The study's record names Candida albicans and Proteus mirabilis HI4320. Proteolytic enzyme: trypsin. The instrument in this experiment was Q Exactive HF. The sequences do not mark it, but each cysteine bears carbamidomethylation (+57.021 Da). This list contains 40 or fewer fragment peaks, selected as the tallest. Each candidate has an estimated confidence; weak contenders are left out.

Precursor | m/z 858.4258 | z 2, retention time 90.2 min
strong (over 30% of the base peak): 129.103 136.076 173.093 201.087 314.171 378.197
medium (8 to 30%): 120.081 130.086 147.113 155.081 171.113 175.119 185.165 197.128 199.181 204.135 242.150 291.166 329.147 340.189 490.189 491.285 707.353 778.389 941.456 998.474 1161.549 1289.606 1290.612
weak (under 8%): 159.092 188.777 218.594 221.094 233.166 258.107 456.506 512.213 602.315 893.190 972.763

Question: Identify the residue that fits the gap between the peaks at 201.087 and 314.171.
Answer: The spacing of 113.084 matches leucine or isoleucine (L/I), whose residue mass is 113.084.

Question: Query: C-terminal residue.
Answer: Lysine, written K.

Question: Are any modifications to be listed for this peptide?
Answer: No.

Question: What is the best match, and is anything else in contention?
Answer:
  AEIIGAYGYASEISSGK (0.99)

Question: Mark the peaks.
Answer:
mz,ion
201.087,b2
314.171,b3
136.076,imm(Y)
378.197,y4
173.093,a2
129.103,y1-H2O
998.474,y10
707.353,y7
778.389,y8
491.285,y5
147.113,y1
941.456,y9
242.150,int. IGA
1290.612,y13 isotope
204.135,y2
291.166,y3
1161.549,y11
1289.606,y13
171.113,int. IG
130.086,y1-NH3
221.094,int. YG
602.315,y6-H2O

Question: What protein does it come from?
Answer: Phosphopentomutase (deoB, B4EWA2, Proteus mirabilis), residues 81 to 97.

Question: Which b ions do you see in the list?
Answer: b2 and b3.